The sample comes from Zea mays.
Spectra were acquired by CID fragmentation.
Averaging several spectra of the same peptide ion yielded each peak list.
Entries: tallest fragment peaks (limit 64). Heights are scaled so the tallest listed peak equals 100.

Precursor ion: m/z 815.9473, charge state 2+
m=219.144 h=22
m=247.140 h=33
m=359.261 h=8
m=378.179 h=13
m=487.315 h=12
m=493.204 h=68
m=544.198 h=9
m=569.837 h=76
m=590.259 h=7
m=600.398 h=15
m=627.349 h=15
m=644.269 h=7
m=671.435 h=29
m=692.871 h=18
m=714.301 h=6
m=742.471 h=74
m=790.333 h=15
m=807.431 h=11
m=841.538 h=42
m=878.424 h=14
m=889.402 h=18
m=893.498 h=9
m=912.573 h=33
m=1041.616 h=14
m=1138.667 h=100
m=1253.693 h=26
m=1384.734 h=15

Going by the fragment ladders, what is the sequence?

The precursor is at m/z 815.9473, its charge is 2+, and its neutral mass is 1629.880 Da.

y series | from C-terminus | start H2O + H+ (19.018):
y ion 359.261: +340.243 = an unresolved gap
y ion 487.315: +128.054 = Q
y ion 600.398: +113.083 = L/I
y ion 671.435: +71.037 = A
y ion 742.471: +71.036 = A
y ion 841.538: +99.067 = V
y ion 912.573: +71.035 = A
y ion 1041.616: +129.043 = E
y ion 1138.667: +97.051 = P
y ion 1253.693: +115.026 = D
y ion 1384.734: +131.041 = M
Last y ion to whole peptide (MH+): 246.15 = a gap that fits F + V (order open)

b ions in order from the N-terminus, measured from a proton (1.007):
b2 247.140: +246.133 = a gap that fits F + V (order open)
b3 378.179: +131.039 = M
b4 493.204: +115.025 = D
b5 590.259: +97.055 = P
b7 790.333: +200.074 = a gap that fits A + E, or C + P (order open)
b8 889.402: +99.069 = V

So far the sequence reads [246.133]MDPEAVAALQ[340.243], with masses in place of the unread parts. L = Leu or Ile.

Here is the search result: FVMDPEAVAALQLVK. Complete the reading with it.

246.133 = FV (calculated 246.137)
340.243 = LVK (calculated 340.247)
Peptide mass: 1629.880 Da (calculated).

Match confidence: confident, 99%
Labelled peaks: 359.261 -> y(3), 487.315 -> y(4), 600.398 -> y(5), 671.435 -> y(6), 742.471 -> y(7), 841.538 -> y(8), 912.573 -> y(9), 1041.616 -> y(10), 1138.667 -> y(11), 569.837 -> y(11)++, 1253.693 -> y(12), 627.349 -> y(12)++, 1384.734 -> y(13), 692.871 -> y(13)++, 247.140 -> b(2), 378.179 -> b(3), 493.204 -> b(4), 590.259 -> b(5), 790.333 -> b(7), 889.402 -> b(8), 219.144 -> a(2)